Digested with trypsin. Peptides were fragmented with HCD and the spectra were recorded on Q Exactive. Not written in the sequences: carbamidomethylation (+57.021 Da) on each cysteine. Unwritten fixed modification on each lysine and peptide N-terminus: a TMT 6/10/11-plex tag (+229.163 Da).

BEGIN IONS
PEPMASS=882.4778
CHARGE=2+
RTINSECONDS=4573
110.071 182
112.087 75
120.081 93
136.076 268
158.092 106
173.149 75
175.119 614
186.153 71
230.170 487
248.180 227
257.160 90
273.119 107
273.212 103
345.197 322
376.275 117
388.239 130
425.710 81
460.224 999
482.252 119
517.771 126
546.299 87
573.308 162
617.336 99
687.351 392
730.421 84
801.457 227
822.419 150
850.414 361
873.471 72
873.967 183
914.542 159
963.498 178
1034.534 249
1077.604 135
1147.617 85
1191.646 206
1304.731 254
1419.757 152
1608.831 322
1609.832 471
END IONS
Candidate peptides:
1. DDINYIALASNAVR	99%
Mods: only the fixed ones
Theoretical neutral mass: 1762.9417 Da
Matched intensity: 73%
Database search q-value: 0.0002
Precursor neutral mass: 1762.941 Da
Assignments: {"b2": 460.224, "y1": 175.119, "tag ion": 230.170, "b4": 687.351, "b5": 850.414, "b1": 345.197, "immonium Y": 136.076, "y12": 1304.731, "b7": 1034.534, "y8": 801.457, "y11": 1191.646, "precursor-NH3^2": 873.967, "b6": 963.498, "b3": 573.308, "y9": 914.542, "a5": 822.419, "y10": 1077.604, "ASN internal": 273.119, "y1-NH3": 158.092, "y6": 617.336, "y2-NH3": 257.160, "y5": 546.299, "b8": 1147.617, "y7": 730.421, "immonium R-NH3": 112.087, "precursor-H2O^2": 873.471}